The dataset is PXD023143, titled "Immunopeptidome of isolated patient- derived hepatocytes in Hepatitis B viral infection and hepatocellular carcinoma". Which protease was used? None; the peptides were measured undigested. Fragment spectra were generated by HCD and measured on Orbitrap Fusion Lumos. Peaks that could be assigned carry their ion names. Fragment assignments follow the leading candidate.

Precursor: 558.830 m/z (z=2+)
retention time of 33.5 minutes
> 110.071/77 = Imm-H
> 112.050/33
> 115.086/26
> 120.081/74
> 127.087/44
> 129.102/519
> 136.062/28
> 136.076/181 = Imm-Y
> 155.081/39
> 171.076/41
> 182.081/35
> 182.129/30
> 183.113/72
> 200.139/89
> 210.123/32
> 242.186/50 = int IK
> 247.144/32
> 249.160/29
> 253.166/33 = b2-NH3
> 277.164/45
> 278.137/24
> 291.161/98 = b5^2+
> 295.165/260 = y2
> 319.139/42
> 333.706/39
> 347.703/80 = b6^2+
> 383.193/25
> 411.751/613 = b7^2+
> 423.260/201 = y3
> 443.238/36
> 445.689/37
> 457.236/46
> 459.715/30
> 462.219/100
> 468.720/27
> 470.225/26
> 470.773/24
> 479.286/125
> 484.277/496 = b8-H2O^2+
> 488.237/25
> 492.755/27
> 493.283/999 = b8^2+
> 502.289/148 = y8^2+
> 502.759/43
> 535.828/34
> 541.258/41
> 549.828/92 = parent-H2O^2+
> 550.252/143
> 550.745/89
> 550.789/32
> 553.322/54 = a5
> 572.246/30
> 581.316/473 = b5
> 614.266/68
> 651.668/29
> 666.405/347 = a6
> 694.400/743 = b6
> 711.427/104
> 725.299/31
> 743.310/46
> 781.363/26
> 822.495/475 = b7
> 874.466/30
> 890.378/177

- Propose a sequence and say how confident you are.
  1. IRSSHIKYI - near certain, 99%

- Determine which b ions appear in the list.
  b5, b6, b7 and b8.

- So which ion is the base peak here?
  The signal at m/z 493.283 corresponds to b8^2+, namely the first 8 residues (IRSSHIKY), charge 2+.

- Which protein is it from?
  Acyl-protein thioesterase 1 (LYPLA1, O75608), residues 44 to 52.

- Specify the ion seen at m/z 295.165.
  m/z 295.165 is assigned as y2, that is, the last 2 residues (YI), charge 1+.